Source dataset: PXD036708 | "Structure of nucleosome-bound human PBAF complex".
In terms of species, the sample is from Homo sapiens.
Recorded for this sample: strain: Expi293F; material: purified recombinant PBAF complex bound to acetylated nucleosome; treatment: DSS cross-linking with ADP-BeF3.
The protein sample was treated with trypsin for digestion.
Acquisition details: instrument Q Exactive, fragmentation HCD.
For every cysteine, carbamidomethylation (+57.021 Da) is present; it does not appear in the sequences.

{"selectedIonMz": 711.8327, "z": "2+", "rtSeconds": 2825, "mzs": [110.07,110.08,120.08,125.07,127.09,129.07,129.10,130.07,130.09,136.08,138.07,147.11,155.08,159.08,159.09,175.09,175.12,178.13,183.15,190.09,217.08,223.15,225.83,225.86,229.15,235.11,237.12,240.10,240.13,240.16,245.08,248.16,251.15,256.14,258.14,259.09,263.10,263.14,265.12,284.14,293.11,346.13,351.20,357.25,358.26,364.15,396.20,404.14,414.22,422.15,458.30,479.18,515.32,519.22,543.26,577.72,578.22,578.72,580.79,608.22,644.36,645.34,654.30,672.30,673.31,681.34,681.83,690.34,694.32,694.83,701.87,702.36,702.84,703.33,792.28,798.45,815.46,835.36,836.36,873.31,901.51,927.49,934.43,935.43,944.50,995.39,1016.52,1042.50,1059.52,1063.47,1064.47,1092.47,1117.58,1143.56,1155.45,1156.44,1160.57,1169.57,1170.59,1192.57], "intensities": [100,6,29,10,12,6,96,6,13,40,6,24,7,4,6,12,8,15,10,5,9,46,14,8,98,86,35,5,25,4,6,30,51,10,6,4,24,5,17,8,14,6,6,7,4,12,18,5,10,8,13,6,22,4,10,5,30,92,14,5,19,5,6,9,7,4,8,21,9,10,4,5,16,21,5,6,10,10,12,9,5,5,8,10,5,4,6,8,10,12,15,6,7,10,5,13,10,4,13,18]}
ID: DFTDEK(carb)EGPITK (0.90)
Backbone bonds with an ion: 9 of 11; Protein match: AT-rich interactive domain-containing protein 2 (ARID2, Q68CP9); Taxon: Homo sapiens; Measured neutral mass: 1421.651 Da
Interpreted peaks: immonium F 120.08; y1-H2O 129.10; y1-NH3 130.09; y1 147.11; a2 235.11; y2 248.16; b2 263.10; b3 364.15; y4 458.30; b4 479.18; y5 515.32; y10++ 580.79; b5 608.22; y6 644.36; precursor-H2O++ 702.84; precursor-NH3++ 703.33; y7-NH3 798.45; y7 815.46; y8-NH3 927.49; y8 944.50; y9-NH3 1042.50; y9 1059.52; y10-NH3 1143.56; y10 1160.57